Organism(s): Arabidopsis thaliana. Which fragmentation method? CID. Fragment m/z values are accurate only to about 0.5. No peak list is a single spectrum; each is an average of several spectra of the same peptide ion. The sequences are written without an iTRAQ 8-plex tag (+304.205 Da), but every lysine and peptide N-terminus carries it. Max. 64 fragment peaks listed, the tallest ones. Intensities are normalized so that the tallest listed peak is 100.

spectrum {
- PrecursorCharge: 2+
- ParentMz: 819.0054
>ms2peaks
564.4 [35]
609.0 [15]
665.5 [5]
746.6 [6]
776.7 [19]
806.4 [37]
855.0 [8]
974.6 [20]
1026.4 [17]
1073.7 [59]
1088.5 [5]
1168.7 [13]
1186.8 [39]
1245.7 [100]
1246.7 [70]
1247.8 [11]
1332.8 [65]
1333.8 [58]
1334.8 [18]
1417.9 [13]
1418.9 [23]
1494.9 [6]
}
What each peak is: 564.4 [y2], 776.7 [y4], 1245.7 [y7], 974.6 [b5], 1073.7 [b6], 1186.8 [b7], 1168.7 [b7-H2O], 1246.7 [y7 isotope]
Sequences that fit:
- SPWWLVIK [0.99]
Elemental formula: C67[13C]14H125N17[15N]2O16
Matched intensity: 55%
Bonds covered: 5 of 7
Order not fixed by the main ion series: P2-W4